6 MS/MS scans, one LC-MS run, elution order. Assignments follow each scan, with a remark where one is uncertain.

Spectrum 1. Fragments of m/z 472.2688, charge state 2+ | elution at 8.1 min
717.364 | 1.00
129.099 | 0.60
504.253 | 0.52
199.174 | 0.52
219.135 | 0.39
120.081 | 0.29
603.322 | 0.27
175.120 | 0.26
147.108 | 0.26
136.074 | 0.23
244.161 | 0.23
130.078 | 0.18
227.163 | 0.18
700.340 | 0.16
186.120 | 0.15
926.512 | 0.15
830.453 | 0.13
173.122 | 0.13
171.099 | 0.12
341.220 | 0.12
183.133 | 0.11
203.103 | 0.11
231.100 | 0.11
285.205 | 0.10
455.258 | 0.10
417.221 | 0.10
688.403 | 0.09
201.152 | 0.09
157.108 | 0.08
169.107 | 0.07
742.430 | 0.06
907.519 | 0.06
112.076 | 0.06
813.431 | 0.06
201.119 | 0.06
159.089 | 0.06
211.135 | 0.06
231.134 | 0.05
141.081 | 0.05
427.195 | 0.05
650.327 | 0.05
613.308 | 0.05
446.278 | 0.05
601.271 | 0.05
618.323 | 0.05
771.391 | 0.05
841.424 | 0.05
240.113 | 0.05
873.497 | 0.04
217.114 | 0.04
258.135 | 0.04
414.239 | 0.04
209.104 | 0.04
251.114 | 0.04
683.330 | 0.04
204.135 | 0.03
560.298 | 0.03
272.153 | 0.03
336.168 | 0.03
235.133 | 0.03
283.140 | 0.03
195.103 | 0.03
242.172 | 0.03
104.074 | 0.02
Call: LLNVSGNAR
Confidence: confident
Peaks accounted for: 157.108 [y1-18]; 175.120 [y1]; 341.220 [b3]; 414.239 [int. LNVS]; 417.221 [y4]; 504.253 [y5]; 603.322 [y6]; 700.340 [y7-17]; 717.364 [y7]; 813.431 [y8-17]; 830.453 [y8]

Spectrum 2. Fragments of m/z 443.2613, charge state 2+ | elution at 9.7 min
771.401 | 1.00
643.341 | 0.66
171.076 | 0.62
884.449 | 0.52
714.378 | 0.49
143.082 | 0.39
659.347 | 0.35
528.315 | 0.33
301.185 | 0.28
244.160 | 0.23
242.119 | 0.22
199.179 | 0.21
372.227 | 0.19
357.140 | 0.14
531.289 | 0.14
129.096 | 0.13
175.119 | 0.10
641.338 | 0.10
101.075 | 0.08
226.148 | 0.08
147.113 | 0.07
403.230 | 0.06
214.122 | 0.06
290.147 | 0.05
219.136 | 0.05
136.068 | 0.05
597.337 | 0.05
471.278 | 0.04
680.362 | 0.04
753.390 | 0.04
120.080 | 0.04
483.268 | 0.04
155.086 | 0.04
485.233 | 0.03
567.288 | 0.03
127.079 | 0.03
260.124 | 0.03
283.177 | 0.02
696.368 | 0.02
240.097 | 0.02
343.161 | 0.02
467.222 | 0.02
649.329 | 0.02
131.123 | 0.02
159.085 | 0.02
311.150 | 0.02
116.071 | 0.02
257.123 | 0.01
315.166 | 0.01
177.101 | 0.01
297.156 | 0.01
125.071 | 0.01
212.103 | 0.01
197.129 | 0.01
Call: LLQQIDR
Confidence: leaning
Peaks accounted for: 175.119 [y1]; 199.179 [a2]; 290.147 [y2]; 403.230 [y3]; 531.289 [y4]; 641.338 [y5-18]; 659.347 [y5]

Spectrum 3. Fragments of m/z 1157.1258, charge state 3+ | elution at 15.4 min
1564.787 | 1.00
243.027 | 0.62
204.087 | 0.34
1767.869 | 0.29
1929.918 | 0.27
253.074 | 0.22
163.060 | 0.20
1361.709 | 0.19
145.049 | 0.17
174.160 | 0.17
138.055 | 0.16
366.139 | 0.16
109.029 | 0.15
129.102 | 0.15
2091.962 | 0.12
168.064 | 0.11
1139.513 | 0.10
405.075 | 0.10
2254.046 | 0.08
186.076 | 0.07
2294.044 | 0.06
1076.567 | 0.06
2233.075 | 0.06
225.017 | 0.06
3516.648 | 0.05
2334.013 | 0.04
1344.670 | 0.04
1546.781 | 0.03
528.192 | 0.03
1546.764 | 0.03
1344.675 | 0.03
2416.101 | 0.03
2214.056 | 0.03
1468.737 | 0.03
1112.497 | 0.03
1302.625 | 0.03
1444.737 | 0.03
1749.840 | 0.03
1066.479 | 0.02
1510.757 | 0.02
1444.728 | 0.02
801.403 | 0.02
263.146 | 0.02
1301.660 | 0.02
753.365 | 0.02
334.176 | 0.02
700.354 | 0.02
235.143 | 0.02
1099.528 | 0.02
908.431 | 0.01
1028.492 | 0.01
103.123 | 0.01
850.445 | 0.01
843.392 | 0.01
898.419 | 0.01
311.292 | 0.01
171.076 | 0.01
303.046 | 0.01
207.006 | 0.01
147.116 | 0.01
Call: no peptide assigned

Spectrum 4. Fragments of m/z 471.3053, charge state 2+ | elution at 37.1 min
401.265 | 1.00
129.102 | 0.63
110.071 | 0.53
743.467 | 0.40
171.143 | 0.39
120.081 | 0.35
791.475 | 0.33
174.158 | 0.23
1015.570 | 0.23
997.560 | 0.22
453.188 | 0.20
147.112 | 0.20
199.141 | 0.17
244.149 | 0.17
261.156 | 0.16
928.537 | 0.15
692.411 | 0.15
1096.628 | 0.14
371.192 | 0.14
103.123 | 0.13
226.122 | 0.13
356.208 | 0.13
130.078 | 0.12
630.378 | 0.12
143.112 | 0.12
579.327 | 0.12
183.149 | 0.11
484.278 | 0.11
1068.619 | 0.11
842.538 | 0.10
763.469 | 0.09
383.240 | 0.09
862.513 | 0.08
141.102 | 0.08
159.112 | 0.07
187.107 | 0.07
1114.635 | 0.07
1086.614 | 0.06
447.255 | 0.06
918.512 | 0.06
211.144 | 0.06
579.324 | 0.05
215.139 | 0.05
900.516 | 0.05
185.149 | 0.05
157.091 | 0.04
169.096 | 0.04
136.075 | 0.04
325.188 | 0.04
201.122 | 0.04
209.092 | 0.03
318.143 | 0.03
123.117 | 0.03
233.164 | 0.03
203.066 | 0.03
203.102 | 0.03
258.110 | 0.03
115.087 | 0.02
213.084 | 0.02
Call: VVIQELIK
Confidence: doubtful
Close rivals: VVLQEILK [doubtful]
Mass alone cannot separate the I and L versions.
Peaks accounted for, taking the likeliest candidate: 129.102 [y1-18]; 147.112 [y1]; 199.141 [b2]; 630.378 [y5]; 743.467 [y6]; 842.538 [y7]

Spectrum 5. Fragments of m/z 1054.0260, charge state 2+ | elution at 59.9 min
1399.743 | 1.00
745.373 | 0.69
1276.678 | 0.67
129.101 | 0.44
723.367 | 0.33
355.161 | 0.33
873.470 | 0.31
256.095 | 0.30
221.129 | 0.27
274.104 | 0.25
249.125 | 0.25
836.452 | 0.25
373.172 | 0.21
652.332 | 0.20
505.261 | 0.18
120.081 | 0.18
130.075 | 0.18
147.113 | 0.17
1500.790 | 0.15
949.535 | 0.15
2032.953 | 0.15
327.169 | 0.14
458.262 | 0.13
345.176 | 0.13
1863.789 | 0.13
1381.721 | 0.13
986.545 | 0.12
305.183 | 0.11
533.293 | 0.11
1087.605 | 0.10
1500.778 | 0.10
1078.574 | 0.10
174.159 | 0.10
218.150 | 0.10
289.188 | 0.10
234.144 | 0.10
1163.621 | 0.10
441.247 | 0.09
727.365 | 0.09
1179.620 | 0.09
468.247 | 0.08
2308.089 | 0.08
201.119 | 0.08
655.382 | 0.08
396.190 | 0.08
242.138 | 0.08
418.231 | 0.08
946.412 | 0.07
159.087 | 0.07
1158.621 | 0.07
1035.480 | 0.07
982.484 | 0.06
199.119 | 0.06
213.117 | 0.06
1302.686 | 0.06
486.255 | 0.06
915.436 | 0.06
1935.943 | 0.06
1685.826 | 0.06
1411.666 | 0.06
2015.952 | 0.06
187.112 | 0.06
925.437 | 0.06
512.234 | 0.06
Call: no reliable match

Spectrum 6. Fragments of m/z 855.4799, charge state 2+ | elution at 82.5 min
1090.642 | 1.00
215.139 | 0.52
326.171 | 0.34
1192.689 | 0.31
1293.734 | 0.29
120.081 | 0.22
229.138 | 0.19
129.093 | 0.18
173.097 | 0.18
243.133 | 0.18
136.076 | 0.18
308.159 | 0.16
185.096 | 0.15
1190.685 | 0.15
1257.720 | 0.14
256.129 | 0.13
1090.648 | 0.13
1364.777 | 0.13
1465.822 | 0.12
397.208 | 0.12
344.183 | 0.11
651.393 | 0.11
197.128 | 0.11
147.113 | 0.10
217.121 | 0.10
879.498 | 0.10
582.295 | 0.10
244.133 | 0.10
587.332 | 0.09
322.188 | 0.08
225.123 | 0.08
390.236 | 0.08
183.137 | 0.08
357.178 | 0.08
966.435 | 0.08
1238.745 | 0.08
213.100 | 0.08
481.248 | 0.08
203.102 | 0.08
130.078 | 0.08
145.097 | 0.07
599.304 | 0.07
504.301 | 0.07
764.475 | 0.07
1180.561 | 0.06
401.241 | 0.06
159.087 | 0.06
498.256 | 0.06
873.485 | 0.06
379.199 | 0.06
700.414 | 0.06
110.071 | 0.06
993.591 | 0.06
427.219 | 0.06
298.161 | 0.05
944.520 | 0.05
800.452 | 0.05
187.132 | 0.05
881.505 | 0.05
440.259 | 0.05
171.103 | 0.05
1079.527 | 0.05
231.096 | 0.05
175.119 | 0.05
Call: unidentified

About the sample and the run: Proteins were digested with trypsin.